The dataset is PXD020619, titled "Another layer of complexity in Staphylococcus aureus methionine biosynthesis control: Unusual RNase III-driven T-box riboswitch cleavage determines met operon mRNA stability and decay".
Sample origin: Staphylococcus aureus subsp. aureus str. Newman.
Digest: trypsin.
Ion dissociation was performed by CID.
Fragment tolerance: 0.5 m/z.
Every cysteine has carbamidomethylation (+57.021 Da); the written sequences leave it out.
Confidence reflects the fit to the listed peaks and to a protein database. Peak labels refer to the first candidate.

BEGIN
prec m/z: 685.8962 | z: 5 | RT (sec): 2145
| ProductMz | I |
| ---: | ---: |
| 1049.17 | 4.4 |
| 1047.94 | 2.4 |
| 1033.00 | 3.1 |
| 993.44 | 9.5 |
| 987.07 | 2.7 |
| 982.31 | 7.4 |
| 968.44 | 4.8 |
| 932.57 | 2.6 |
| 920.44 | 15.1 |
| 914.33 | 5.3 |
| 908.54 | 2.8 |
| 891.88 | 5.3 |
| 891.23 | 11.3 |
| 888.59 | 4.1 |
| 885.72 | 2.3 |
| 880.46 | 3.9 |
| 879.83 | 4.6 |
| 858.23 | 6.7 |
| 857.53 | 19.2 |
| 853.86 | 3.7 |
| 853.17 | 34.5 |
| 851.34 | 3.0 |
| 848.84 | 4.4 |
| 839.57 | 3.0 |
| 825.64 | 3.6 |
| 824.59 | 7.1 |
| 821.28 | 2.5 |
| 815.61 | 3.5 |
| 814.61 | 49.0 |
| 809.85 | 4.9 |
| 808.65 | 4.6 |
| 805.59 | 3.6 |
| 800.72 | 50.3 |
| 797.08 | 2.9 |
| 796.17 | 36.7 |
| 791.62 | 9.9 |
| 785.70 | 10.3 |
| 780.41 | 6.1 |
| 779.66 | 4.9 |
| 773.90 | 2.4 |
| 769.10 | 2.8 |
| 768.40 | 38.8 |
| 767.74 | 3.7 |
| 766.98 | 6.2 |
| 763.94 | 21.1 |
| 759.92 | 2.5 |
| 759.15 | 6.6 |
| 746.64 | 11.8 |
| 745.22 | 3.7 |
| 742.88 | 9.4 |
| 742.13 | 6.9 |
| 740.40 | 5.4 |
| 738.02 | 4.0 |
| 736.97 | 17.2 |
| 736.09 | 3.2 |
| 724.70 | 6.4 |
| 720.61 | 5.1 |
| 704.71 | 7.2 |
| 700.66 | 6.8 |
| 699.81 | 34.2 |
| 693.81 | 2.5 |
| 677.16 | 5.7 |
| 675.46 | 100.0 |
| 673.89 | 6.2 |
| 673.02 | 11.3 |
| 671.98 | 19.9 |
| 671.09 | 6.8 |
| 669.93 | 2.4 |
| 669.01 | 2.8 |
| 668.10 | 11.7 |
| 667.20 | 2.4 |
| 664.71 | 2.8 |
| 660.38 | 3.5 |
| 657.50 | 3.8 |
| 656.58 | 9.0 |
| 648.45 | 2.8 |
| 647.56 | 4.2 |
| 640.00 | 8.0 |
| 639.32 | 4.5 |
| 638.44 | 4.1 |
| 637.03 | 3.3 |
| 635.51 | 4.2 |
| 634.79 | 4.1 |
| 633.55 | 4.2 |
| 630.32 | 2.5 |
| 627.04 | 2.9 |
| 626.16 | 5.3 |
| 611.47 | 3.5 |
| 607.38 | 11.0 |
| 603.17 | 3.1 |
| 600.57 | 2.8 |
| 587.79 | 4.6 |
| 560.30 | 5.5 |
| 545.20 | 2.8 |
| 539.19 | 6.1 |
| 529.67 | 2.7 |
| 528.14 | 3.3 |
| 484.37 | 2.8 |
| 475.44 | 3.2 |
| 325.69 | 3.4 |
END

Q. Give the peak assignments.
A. y6 853.17, y7 +E 982.31, y17(3+) 699.81, y18(3+) +E 742.88, y20(3+) +SQ 814.61, y21(3+) +E 857.53, y22(3+) +T 891.23, b6 668.10, b6 13C 669.01

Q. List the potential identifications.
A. {"QVESSHSTESQEPSHQDSTPQHEEEYYNK(+8)": "very high"}

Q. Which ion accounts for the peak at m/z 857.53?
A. Ion: y21(3+). m/z: 857.53. Corresponds to the last 21 residues (ESQEPSHQDSTPQHEEEYYNK), charge 3+.

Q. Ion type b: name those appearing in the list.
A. b6.